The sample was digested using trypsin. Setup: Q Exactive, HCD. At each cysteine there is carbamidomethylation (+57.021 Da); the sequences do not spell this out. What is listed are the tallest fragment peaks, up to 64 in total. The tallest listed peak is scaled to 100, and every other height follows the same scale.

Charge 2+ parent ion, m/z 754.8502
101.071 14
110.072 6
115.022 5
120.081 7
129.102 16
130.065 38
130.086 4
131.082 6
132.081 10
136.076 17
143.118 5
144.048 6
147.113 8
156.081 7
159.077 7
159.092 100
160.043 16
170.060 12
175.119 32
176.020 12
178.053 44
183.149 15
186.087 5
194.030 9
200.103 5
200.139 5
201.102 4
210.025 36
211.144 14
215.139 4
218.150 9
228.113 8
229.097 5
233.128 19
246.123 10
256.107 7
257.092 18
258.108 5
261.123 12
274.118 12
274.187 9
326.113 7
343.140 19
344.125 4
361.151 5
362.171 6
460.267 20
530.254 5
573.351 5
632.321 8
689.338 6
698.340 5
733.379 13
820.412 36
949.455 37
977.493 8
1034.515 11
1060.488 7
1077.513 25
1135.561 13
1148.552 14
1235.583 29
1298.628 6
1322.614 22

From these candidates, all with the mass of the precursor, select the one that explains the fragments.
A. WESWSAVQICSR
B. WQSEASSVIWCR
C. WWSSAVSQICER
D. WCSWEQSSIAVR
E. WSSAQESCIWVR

WSSAQESCIWVR, option E. b and y ions that find a matching peak: 2 for A, 4 for B, 2 for C, 3 for D and 13 for E.

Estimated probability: 0.99
Peaks accounted for:
- y1, 175.119
- y2, 274.187
- y3, 460.267
- y4, 573.351
- y5, 733.379
- y6, 820.412
- y7, 949.455
- y8, 1077.513
- y9, 1148.552
- y10, 1235.583
- y11, 1322.614
- b2, 274.118
- b3, 361.151
- y8-NH3, 1060.488
- y8-H2O^2, 530.254
- b2-H2O, 256.107
- b3-H2O, 343.140
- a2, 246.123
- internal SA-CO, 131.082
- internal SA, 159.077
- internal AQ, 200.103
- internal QE, 258.108
- Imm-Q, 101.071
- Imm-W, 159.092